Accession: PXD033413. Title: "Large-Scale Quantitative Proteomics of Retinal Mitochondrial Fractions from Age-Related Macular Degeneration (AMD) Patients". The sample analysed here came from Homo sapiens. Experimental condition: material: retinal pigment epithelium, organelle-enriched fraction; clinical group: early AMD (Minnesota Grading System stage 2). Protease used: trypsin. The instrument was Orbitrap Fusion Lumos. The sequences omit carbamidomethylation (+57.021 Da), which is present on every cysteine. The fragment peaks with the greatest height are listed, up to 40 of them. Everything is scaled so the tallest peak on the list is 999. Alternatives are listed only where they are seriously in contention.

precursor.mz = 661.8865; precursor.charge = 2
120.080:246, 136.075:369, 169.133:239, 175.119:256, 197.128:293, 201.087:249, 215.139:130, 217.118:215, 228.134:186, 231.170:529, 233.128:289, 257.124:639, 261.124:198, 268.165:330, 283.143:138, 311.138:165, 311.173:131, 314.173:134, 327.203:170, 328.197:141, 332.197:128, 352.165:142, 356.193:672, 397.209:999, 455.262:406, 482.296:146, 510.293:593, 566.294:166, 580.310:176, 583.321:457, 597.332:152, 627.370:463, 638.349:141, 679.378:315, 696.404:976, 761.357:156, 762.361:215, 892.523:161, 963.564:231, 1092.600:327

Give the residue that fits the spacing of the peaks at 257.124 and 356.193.
A gap of 99.069 fits valine (V), residue mass 99.068.

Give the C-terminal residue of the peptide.
The residue is valine (V).

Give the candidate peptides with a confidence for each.
AGQVVQIPVAEIV [0.99]

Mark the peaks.
y2 (231.170); y6 (627.370); b3 (257.124); b4 (356.193); b5 (455.262); b6 (583.321); b7 (696.404); b9 (892.523); b10 (963.564); b11 (1092.600); b6-NH3 (566.294); b7-NH3 (679.378); a4 (328.197); internal PV-CO (169.133); internal PV (197.128); internal AE (201.087); internal QV (228.134); internal PVA (268.165); internal AEI (314.173); internal QVV (327.203); internal PVAE (397.209); internal PVAEI (510.293)

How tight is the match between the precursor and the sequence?
Using the theoretical m/z of 661.8876, one obtains an error of -1.6 ppm.

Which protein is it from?
Plasma membrane calcium-transporting ATPase 2 (ATP2B2, Q01814), residues 197 to 209.

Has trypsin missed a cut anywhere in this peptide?
No, none.

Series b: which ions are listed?
b3, b4, b5, b6, b7, b9, b10 and b11.